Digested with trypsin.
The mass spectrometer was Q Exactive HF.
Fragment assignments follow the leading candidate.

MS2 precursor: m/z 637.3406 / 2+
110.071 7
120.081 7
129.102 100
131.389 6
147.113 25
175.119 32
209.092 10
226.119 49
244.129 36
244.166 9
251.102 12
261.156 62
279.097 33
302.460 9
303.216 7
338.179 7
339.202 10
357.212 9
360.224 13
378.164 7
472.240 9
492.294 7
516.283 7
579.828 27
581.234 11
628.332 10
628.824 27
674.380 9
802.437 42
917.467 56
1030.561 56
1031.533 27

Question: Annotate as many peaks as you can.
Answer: y1 +R (175.12), y2 +K (303.22), y5 +EEI (674.38), y6 +Q (802.44), y7 +D (917.47), y8 +L (1030.56), y9^2+ +K (579.83), b2 +DK (244.13), b3 +L (357.21), b4 +D (472.24), b2-H2O (226.12), b3-H2O (339.20), p-H2O^2+ (628.33), p-NH3^2+ (628.82)

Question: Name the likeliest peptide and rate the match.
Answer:
1) DKLDQEEIKR (0.99)

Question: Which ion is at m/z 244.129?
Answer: m/z 244.129 is labelled b2, which refers to the first 2 residues (DK), charge 1+.